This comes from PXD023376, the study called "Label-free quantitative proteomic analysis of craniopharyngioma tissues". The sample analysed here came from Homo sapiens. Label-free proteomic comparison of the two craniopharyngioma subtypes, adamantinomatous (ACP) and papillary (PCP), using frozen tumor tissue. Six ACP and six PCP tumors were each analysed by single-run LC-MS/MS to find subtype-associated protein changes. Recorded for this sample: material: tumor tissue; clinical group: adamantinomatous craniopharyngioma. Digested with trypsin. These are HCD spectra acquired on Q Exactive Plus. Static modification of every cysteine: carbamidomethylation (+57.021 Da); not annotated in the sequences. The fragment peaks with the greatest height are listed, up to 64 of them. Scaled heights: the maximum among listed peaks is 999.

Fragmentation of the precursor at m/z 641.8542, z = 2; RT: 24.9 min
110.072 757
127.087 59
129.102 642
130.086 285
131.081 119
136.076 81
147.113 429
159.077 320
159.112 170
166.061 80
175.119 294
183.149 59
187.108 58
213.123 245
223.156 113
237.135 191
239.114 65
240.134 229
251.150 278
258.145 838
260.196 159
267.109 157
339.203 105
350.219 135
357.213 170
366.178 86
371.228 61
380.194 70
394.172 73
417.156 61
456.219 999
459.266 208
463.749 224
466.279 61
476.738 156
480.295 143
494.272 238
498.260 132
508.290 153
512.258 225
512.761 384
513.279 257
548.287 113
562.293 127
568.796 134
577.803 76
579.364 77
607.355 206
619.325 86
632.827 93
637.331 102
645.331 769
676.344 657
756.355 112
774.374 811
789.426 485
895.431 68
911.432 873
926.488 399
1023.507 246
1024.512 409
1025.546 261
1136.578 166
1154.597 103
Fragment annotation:
mz,ion
147.113,y1
260.196,y2
548.287,y5
619.325,y6
676.344,y7
789.426,y8
926.488,y9
463.749,y9^2
1025.546,y10
513.279,y10^2
1154.597,y11
577.803,y11^2
258.145,b2
357.213,b3
494.272,b4
607.355,b5
476.738,b9^2
1023.507,b10
512.258,b10^2
1136.578,b11
568.796,b11^2
129.102,y1-H2O
130.086,y1-NH3
371.228,y4-NH3
240.134,b2-H2O
339.203,b3-H2O
466.279,a4
579.364,a5
223.156,internal HL-CO
237.135,internal VH
251.150,internal HL
350.219,internal VHL
366.178,internal EVH
110.072,Imm-H
First choice: KEVHLGACGALK, good, 90%
Mods: only the fixed ones
Molecular formula: C55H95N17O16S
Calculated monoisotopic mass: 1281.6863 Da
Cleavages seen: 10 of 11
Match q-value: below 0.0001
Precursor neutral mass: 1281.694 Da
Residues the ladder does not order: C8-G9